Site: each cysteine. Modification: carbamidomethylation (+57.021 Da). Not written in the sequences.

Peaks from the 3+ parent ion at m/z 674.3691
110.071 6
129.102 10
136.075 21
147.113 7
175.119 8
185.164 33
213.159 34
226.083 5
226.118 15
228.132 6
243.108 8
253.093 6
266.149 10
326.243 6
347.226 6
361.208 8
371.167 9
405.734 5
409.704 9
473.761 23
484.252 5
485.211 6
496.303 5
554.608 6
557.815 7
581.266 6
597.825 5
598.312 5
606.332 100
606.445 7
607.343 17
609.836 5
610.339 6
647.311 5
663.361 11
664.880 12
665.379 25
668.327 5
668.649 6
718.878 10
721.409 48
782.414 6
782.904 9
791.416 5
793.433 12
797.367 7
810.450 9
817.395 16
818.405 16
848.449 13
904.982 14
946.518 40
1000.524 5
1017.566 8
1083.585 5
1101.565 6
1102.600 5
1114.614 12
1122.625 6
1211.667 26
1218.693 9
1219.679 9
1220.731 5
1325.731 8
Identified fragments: 175.119 (y1 +R) | 496.303 (y4 +HLA) | 721.409 (y6 +PQ) | 361.208 (y6(2+)) | 946.518 (y8 +PQ) | 473.761 (y8(2+)) | 1017.566 (y9 +A) | 1114.614 (y10 +P) | 557.815 (y10(2+)) | 1211.667 (y11 +P) | 606.332 (y11(2+)) | 1325.731 (y12 +N) | 663.361 (y12(2+)) | 791.416 (y14(2+) +QQ) | 848.449 (y15(2+) +N) | 904.982 (y16(2+) +L) | 213.159 (b2 +VL) | 326.243 (b3 +L) | 810.450 (b7) | 607.343 (y5-17) | 1000.524 (y9-17) | 597.825 (y11-17(2+)) | 718.878 (y13-17(2+)) | 782.904 (y14-17(2+)) | 793.433 (b7-17) | 185.164 (a2) | 226.118 (int. PQ) | 243.108 (int. NQ) | 266.149 (int. PPA) | 371.167 (int. NQQ) | 484.252 (int. LNQQ) | 485.211 (int. NQQN) | 110.071 (Imm-H)
Top candidate: VLLNQQNPPAPQPQHLAR
ID confidence: 99%
Modified residues: none | Calculated monoisotopic mass: 2020.0966 Da | Mass error: -5.5 ppm | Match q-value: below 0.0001 | From protein: Cleavage stimulation factor subunit 2 tau variant (CSTF2T, Q9H0L4) | Location: 227-244 | Taxon: Homo sapiens | Measured neutral mass: 2020.085 Da | Termini: one end was not made by the enzyme

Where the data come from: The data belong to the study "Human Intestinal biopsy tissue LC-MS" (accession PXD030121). Species of origin: Homo sapiens. Digestion was done with trypsin. MS2 spectra: HCD, acquired on Orbitrap Exploris 480.